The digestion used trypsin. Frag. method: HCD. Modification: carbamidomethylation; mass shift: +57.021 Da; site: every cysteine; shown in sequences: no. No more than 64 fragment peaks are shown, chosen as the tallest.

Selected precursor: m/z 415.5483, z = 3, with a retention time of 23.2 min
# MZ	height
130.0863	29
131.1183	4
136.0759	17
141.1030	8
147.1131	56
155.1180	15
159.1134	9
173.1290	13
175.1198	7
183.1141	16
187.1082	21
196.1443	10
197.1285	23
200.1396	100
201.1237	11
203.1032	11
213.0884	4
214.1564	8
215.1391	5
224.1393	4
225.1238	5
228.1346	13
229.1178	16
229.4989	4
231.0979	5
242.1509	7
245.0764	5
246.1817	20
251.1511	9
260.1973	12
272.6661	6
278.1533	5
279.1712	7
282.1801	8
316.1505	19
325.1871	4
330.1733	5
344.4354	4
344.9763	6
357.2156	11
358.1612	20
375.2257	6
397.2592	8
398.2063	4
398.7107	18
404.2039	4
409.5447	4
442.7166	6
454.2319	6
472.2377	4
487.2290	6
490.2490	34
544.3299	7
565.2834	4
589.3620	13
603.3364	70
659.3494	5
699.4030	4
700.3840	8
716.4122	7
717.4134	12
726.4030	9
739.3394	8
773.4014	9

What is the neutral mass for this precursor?
It is 1243.623 Da, since (m/z − 1.00728) × 3 gives that value.

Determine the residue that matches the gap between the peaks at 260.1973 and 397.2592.
Difference 137.0619, in line with histidine (H) (residue mass 137.0589).

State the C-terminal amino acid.
Lysine, K.

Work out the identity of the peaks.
{"147.11": "y1 +K", "260.20": "y2 +L", "397.26": "y3 +H", "544.33": "y4 +F", "272.67": "y4 2+", "659.35": "y5 +D", "330.17": "y5 2+", "773.40": "y6 +N", "242.15": "b2 +QL", "472.24": "b4 +TE", "130.09": "y1-NH3", "442.72": "y7-H2O 2+", "224.14": "b2-H2O", "225.12": "b2-NH3", "325.19": "b3-H2O", "454.23": "b4-H2O", "214.16": "a2", "409.54": "p-H2O 3+"}

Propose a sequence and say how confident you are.
QLTENDFHLK
Estimated probability: 0.99
Other possibilities: n/a

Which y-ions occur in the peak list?
y1, y2, y3, y4, y5 and y6.

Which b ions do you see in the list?
b2 and b4.